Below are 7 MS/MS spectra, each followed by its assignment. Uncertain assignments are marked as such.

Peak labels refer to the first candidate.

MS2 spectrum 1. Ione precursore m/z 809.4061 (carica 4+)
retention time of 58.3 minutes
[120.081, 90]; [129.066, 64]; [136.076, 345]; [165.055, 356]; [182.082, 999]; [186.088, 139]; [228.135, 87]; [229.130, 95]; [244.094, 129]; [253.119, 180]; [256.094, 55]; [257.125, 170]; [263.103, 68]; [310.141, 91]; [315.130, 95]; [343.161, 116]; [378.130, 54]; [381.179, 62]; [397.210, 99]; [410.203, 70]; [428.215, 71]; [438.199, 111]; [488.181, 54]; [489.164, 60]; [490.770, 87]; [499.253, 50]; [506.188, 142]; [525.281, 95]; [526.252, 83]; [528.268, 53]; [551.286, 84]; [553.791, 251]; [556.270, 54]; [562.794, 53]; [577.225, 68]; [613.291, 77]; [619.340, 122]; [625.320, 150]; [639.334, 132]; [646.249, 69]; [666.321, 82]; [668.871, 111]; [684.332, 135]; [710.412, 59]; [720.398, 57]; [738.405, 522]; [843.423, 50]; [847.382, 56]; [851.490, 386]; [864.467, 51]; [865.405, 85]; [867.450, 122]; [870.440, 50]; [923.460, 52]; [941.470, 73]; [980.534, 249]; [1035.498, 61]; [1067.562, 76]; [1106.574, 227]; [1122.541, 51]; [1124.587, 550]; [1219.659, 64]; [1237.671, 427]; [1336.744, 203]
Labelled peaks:
  182.082 y1 +Y
  253.119 y2 +A
  310.141 y3 +G
  381.179 y4 +A
  438.199 y5 +G
  551.286 y6 +L
  865.405 y9 +GQE
  1122.541 y12 +SGI
  639.334 b6
  738.405 b7 +V
  851.490 b8 +I
  980.534 b9 +E
  1067.562 b10 +S
  1124.587 b11 +G
  1237.671 b12 +L
  1336.744 b13 +V
  720.398 b7-H2O
  1106.574 b11-H2O
  1219.659 b12-H2O
  710.412 a7
  129.066 int(GA)
  186.088 int(GQ)
  228.135 int(VQ)
  244.094 int(QD)
  257.125 int(GAGA)
  263.103 int(DF)
  315.130 int(GQE)
  343.161 int(VQD)
  378.130 int(DFD)
  397.210 int(PLAD)
  428.215 int(IGQE)
  506.188 int(QDFD)
  526.252 int(PLADE)
  625.320 int(PLADEV)
  120.081 immonium F
  136.076 immonium Y
Proposed sequence: LPLADEVIESGLVQDFDASLSGIGQELGAGAY (confidence 99%)
Monoisotopic mass: 3233.5980 Da
From protein: Alpha-globin transcription factor CP2 (TFCP2, Q12800)
Taxon: Homo sapiens
Order taken from the database: L1-E6, Q14-L20, S21-I23, G24-E26

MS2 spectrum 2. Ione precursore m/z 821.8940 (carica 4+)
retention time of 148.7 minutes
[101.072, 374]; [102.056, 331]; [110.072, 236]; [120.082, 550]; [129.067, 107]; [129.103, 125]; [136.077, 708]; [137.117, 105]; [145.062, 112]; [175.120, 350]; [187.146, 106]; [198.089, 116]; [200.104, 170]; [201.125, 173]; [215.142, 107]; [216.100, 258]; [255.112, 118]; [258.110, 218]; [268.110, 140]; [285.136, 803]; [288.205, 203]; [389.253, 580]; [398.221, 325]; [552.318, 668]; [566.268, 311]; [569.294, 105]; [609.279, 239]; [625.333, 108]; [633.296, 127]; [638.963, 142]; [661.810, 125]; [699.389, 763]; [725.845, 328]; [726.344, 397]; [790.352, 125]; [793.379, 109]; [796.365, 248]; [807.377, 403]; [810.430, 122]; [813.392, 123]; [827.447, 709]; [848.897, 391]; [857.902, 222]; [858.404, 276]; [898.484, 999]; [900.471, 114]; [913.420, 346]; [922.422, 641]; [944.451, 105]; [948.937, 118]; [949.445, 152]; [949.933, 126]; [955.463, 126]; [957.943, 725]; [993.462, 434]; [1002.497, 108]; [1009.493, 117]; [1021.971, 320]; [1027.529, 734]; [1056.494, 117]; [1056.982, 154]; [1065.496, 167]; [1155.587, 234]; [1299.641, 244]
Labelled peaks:
  175.120 y1 +R
  288.205 y2 +L
  389.253 y3 +T
  552.318 y4 +Y
  699.389 y5 +F
  827.447 y6 +Q
  898.484 y7 +A
  1027.529 y8 +E
  1155.587 y9 +Q
  1299.641 y11 +GS
  285.136 b2 +FH
  398.221 b3 +I
  955.463 b9
  661.810 b12++ +HTE
  725.845 b13++ +Q
  807.377 b14++ +Y
  857.902 b15++ +T
  922.422 b16++ +E
  957.943 b17++ +A
  638.963 b17+++
  993.462 b18++ +A
  1021.971 b19++ +G
  1065.496 b20++ +S
  796.365 b22+++ +QE
  569.294 y9-H2O++
  848.897 b15-H2O++
  913.420 b16-H2O++
  948.937 b17-H2O++
  1056.982 b20-NH3++
  129.067 int(AG)
  145.062 int(GS)
  187.146 int(TL-CO)
  198.089 int(SQ-H2O)
  200.104 int(AQ)
  215.142 int(TL)
  216.100 int(SQ)
  258.110 int(EQ)
  101.072 immonium Q
  102.056 immonium E
  110.072 immonium H
  120.082 immonium F
  136.077 immonium Y
  726.344 b13++ iso1
  858.404 b15++ iso1
  949.445 b17-H2O++ iso1
Proposed sequence: FHIGSNALN[Deamidated]HTEQYTEAAGSQEAQFYTLR (confidence 55%) / FHIGSN[Deamidated]ALNHTEQYTEAAGSQEAQFYTLR (confidence 45%)
The peaks do not settle the modification site.
From protein: Xaa-Arg dipeptidase (PM20D2, Q8IYS1)
Taxon: Homo sapiens

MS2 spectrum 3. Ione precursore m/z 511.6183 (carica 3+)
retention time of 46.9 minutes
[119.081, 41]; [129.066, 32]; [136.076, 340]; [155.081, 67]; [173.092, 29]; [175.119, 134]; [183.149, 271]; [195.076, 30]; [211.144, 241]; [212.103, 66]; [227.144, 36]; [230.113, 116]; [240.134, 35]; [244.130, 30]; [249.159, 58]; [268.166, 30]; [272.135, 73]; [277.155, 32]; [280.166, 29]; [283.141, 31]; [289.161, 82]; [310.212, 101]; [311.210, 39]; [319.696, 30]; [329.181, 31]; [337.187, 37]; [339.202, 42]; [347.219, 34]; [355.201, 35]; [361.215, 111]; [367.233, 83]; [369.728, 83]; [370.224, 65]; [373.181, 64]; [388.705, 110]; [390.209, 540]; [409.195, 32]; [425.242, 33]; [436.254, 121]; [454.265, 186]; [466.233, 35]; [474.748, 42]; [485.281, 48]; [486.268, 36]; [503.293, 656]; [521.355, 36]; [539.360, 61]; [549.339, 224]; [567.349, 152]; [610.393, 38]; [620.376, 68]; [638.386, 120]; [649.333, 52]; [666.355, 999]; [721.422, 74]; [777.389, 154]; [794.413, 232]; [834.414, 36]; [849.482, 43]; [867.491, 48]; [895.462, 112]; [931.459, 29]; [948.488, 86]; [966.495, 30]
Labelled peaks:
  175.119 y1 +R
  289.161 y2 +N
  390.209 y3 +T
  503.293 y4 +L
  666.355 y5 +Y
  794.413 y6 +Q
  895.462 y7 +T
  966.495 y8 +A
  211.144 b2 +PL
  310.212 b3 +V
  367.233 b4 +G
  454.265 b5 +S
  567.349 b6 +I
  638.386 b7 +A
  867.491 b9 +TQ
  272.135 y2-NH3
  373.181 y3-NH3
  485.281 y4-H2O
  486.268 y4-NH3
  649.333 y5-NH3
  777.389 y6-NH3
  388.705 y6-H2O++
  948.488 y8-H2O
  474.748 y8-H2O++
  436.254 b5-H2O
  549.339 b6-H2O
  620.376 b7-H2O
  721.422 b8-H2O
  849.482 b9-H2O
  183.149 a2
  610.393 a7
  155.081 int(AT-H2O)
  173.092 int(AT)
  212.103 int(TQ-H2O)
  230.113 int(TQ)
  244.130 int(VGS)
  249.159 int(YL-CO)
  277.155 int(YL)
  329.181 int(LTN)
  136.076 immonium Y
Proposed sequence: PLVGSIATQYLTNR (confidence 99%)
Monoisotopic mass: 1531.8358 Da
From protein: Ubiquitin-conjugating enzyme E2 E3 (UBE2E3, Q969T4)
Taxon: Homo sapiens
Order taken from the database: P1-L2

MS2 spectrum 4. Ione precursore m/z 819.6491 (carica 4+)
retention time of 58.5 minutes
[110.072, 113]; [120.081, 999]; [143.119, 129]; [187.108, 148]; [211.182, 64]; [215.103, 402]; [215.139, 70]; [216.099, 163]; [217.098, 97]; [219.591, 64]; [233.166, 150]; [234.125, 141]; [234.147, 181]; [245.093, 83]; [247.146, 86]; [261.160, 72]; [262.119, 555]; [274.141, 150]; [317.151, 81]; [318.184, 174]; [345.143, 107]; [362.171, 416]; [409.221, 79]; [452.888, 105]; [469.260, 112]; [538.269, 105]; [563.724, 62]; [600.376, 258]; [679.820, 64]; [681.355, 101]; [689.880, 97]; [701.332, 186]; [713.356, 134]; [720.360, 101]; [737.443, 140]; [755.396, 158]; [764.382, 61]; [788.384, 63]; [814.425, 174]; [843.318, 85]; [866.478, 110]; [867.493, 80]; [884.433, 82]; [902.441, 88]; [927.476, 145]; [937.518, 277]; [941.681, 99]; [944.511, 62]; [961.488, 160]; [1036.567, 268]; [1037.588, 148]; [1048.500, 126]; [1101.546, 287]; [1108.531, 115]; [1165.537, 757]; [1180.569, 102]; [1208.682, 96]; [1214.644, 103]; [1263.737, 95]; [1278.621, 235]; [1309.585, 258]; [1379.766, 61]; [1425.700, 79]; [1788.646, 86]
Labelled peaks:
  234.147 y2 +SK
  600.376 y6
  737.443 y7 +H
  866.478 y8 +E
  937.518 y9 +A
  469.260 y9++
  1036.567 y10 +V
  1263.737 y12 +NL
  689.880 y13++ +D
  755.396 y14++ +M
  927.476 y17++ +SQE
  262.119 b2 +FN
  1180.569 b10
  1309.585 b11 +E
  215.139 y4-NH3++
  681.355 y13-NH3++
  1425.700 y26-NH3++
  245.093 b2-NH3
  234.125 a2
  345.143 int(SQE)
  110.072 immonium H
  120.081 immonium F
Proposed sequence: FNFGAYHTLEEISQEMDNLVAEHPGLVSK (confidence 90%)
Monoisotopic mass: 3274.5605 Da
From protein: Carboxypeptidase A2 (CPA2, P48052)
Taxon: Homo sapiens
Order taken from the database: F1-N2, F3-E10, S13-E15, N18-L19, P24-V27, S28-K29

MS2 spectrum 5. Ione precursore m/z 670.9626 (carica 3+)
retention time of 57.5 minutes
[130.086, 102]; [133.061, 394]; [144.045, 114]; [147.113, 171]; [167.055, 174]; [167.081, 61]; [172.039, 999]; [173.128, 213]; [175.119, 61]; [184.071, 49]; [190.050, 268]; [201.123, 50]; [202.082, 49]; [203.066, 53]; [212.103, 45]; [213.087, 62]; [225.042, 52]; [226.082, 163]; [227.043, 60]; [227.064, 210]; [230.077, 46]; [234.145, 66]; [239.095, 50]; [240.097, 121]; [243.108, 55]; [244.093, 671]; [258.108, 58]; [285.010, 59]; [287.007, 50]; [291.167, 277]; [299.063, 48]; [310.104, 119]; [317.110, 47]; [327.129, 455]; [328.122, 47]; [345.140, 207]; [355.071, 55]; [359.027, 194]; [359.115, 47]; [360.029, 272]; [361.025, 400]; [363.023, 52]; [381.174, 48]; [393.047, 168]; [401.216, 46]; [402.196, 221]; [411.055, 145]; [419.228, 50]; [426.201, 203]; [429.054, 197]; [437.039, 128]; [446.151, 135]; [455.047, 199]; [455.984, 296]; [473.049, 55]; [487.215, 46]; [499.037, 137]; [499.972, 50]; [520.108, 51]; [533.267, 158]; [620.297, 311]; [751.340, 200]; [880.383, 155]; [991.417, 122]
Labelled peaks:
  147.113 y1 +K
  234.145 y2 +S
  291.167 y3 +G
  419.228 y4 +Q
  533.267 y5 +N
  620.297 y6 +S
  751.340 y7 +M
  880.383 y8 +E
  244.093 b2 +DQ
  345.140 b3 +T
  130.086 y1-NH3
  401.216 y4-H2O
  402.196 y4-NH3
  991.417 y9-NH3
  226.082 b2-H2O
  227.064 b2-NH3
  327.129 b3-H2O
  426.201 b4-H2O
  317.110 int(SDN)
  446.151 int(SDNE)
Proposed sequence: DQTVSDNELQEMSNQGSK isolated at M+1 (confidence 90%)
Monoisotopic mass: 2008.8644 Da
From protein: Clusterin (CLU, P10909)
Taxon: Homo sapiens
Order taken from the database: D1-Q2, V4-Q10

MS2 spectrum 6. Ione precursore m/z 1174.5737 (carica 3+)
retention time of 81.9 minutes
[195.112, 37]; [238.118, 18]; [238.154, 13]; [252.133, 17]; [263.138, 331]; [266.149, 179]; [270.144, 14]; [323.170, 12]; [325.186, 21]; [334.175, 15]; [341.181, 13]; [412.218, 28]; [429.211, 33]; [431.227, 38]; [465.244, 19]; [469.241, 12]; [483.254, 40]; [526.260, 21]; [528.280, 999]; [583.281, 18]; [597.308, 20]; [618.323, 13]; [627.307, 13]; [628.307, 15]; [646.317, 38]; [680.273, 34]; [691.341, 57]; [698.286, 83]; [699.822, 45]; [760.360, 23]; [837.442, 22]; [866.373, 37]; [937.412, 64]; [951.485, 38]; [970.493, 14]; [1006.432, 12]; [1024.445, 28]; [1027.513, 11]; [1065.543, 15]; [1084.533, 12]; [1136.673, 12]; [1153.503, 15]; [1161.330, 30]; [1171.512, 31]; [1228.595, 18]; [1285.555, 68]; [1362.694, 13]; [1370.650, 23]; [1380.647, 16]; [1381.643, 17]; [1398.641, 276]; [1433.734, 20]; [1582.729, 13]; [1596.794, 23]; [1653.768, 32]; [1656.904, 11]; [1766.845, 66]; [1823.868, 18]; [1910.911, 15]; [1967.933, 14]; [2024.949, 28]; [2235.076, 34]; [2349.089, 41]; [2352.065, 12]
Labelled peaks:
  263.138 y2 +PF
  334.175 y3 +A
  431.227 y4 +P
  528.280 y5 +P
  691.341 y6 +Y
  698.286 b7
  866.373 b9 +PA
  937.412 b10 +A
  1024.445 b11 +S
  1171.512 b12 +F
  1285.555 b13 +N
  1398.641 b14 +L
  699.822 b14++
  1582.729 b16 +PS
  1653.768 b17 +A
  1766.845 b18 +L
  1823.868 b19 +G
  1910.911 b20 +S
  1967.933 b21 +G
  2024.949 b22 +G
  2235.076 b24 +PI
  680.273 b7-H2O
  1006.432 b11-H2O
  1153.503 b12-H2O
  1370.650 a14
  195.112 int(PP)
  252.133 int(TPA-H2O)
  266.149 int(PPA)
  270.144 int(TPA)
  325.186 int(NLP)
  341.181 int(TPAA)
  412.218 int(NLPS)
  429.211 int(AYPP)
  483.254 int(PATAAA)
Proposed sequence: [Gln->pyro-Glu]-QGFHSGTPAASFNLPSALGSGGPINPATAAAYPPAPF (confidence 99%)
Monoisotopic mass: 3520.7052 Da
From protein: Ubiquitin-associated protein 2-like (UBAP2L, Q14157)
Taxon: Homo sapiens
Order taken from the database: Q1-T7, P8-A9, P15-S16, P23-I24, N25-A31, P36-F37

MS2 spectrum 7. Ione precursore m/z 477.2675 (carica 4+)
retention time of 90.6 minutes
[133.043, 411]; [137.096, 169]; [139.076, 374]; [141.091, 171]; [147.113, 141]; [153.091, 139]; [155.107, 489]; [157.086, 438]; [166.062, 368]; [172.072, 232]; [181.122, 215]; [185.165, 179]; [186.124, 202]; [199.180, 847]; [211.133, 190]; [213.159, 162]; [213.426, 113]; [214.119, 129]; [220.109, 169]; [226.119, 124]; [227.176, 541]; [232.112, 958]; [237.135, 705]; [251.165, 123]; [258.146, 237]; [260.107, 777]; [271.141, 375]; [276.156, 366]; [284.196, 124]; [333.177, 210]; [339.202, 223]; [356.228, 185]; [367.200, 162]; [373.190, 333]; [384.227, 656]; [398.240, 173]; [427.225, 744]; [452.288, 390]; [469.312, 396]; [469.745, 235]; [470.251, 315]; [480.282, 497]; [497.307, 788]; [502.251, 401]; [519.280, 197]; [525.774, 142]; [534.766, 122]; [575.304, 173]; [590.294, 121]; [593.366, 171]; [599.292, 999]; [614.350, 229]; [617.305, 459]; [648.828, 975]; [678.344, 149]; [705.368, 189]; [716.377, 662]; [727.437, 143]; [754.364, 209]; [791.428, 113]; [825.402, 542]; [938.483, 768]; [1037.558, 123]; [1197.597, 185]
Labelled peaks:
  276.156 y2 +KE
  333.177 y3 +G
  617.305 y5 +HF
  754.364 y6 +H
  825.402 y7 +A
  938.483 y8 +L
  469.745 y8++
  1037.558 y9 +V
  519.280 y9++
  1197.597 y10 +C[Carbamidomethyl]
  599.292 y10++
  648.828 y11++ +V
  705.368 y12++ +L
  227.176 b2 +LL
  284.196 b3 +G
  398.240 b4 +N
  497.307 b5 +V
  258.146 y2-H2O
  232.112 y4-NH3++
  590.294 y10-H2O++
  480.282 b5-NH3
  593.366 b6-NH3
  199.180 a2
  469.312 a5
  172.072 int(GN)
  185.165 int(VL-CO)
  186.124 int(GK)
  213.159 int(VL)
  214.119 int(NV)
  260.107 int(VC[Carbamidomethyl])
  271.141 int(GNV)
  373.190 int(LVC[Carbamidomethyl])
  384.227 int(LGNV)
  470.251 int(HFGK)
  133.043 immonium C(cam)
Proposed sequence: LLGNVLVC[Carbamidomethyl]VLAHHFGKE (confidence 90%)
Monoisotopic mass: 1905.0295 Da
From protein: Hemoglobin subunit beta (HBB, P68871)
Taxon: Homo sapiens
Order taken from the database: H13-F14, K16-E17

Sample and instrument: Sample origin: Homo sapiens. Method used for fragmentation: HCD.